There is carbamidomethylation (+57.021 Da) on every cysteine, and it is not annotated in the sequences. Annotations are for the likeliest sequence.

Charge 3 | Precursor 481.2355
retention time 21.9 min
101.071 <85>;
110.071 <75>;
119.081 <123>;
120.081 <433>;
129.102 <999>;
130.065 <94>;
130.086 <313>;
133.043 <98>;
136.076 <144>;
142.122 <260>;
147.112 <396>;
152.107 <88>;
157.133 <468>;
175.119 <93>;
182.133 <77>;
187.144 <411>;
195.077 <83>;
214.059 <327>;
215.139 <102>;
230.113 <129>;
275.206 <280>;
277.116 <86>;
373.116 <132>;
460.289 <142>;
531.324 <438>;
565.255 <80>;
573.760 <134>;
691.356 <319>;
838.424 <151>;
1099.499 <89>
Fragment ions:
147.112  y1 +K
275.206  y2 +K
460.289  y4 +GQ
531.324  y5 +A
691.356  y6 +C
838.424  y7 +F
1099.499  y9 +NM(ox)
215.139  b2 +LT
129.102  y1-18
130.086  y1-17
187.144  a2
230.113  TQ internal
101.071  Imm-Q
120.081  Imm-F
133.043  Imm-C(cam)
First choice: LTQNM(ox)FCAGQKK - 0.99
Theoretical neutral mass: 1440.6854 Da
Share of listed intensity explained: 66%
Cleavages seen: 8 of 11
Organism: Dreissena polymorpha
Neutral mass: 1440.685 Da
Stretches of unproven order: L1-T2, N4-M5, G9-Q10

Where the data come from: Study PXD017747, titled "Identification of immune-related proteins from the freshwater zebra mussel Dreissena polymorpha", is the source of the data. Species sampled: Dreissena polymorpha. The sample was digested using trypsin. MS used: Q Exactive HF.